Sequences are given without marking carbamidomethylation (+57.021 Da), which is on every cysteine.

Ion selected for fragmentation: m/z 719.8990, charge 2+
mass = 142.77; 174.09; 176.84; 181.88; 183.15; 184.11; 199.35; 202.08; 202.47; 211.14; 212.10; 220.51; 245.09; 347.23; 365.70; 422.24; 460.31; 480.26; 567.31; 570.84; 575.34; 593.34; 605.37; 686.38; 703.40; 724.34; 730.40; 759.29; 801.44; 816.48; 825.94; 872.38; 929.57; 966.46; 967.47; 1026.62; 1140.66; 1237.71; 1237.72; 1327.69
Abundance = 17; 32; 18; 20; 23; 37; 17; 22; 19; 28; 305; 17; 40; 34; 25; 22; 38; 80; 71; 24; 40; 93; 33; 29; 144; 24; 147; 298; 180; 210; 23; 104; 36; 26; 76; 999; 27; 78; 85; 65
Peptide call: NSPNPLIQDISLK
Posterior probability: 0.99
Error: +0.5 ppm
Share of listed intensity explained: 61%
Backbone bonds with an ion: 9 of 12
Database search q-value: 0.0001
Source protein: Solute carrier family 25 member 46-like (LOC113503371, A0A7E5WK57)
Position in protein: 273-285
Organism: Trichoplusia ni
Observed mass: 1437.783 Da
Stretches of unproven order: N1-S2, S11-K13
Ion assignments: y9+ = 1026.62 | PN internal = 212.10 | y7+ = 816.48 | y6+ = 703.40 | y11+ = 1237.71 | PLIQD internal = 567.31 | y5+ = 575.34 | y4+ = 460.31 | PN-CO internal = 184.11 | y8+ = 929.57 | y3+ = 347.23 | a2+ = 174.09 | y6-NH3+ = 686.38 | PL internal = 211.14 | y10+ = 1140.66 | y10++ = 570.84 | PL-CO internal = 183.15 | PNPL internal = 422.24 | b2+ = 202.08

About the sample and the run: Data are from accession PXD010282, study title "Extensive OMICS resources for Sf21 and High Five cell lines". The study covers Spodoptera frugiperda and Trichoplusia ni. Experimental condition: strain: High Five; material: cells; extract: tryptic peptides, high pH reversed-phase prefractionated; method: MaxQuant Andromeda peak list, HCD FTMS. Digestion of the proteins employed trypsin. Processing: isotope clusters collapsed and converted to charge 1; other peaks left as measured.